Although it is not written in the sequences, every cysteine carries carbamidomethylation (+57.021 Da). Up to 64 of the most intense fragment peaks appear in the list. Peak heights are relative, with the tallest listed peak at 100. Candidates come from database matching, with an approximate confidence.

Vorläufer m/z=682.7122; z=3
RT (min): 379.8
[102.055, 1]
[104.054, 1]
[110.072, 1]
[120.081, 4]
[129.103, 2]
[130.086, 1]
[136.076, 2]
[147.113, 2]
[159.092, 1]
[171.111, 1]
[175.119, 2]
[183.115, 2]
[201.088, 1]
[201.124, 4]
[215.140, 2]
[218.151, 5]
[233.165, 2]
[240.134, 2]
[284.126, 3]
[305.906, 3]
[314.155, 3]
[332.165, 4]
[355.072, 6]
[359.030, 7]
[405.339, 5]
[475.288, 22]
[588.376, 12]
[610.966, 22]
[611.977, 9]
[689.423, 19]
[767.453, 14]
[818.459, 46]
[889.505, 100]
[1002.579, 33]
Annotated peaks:
147.113	y1
218.151	y2
475.288	y5
588.376	y6
689.423	y7
818.459	y8
889.505	y9
1002.579	y10
201.124	b2
332.165	b3
129.103	y1-H2O
130.086	y1-NH3
183.115	b2-H2O
314.155	b3-H2O
201.088	int(AE)
215.140	int(TL)
102.055	imm. E
104.054	imm. M
Shortlist: {"VTMVAQATELLAETLGTVAK": 0.99}
PTMs: none; Molecular formula: C89H156N22O30S; Calculated mass: 2045.1078 Da; Precursor error: +3.4 ppm; Matched intensity: 76%; Bond coverage: 10 of 19; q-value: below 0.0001; From protein: Nucleoporin complex subunit 54 (BN1205_003290, B6KH74); Location: 169-188; Species: Toxoplasma gondii; Precursor neutral mass: 2045.115 Da; Order not fixed by the main ion series: V1-T2, V4-L10, G16-V18

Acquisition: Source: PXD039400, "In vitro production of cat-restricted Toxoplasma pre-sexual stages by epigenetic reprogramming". The study's record names Homo sapiens and Toxoplasma gondii RH. Sample conditions: strain: RH AP2XII-1 mAID / AP2XI-2 mAID; material: infected human foreskin fibroblast cells; genotype: AP2XII-1 and AP2XI-2 conditional double knockdown (auxin-inducible degron); treatment: indole-3-acetic acid (AP2 depletion); time: 48 h; medium: DMEM with 10% fetal bovine serum. Peptides were generated by digestion with trypsin. Spectra from Q Exactive HF.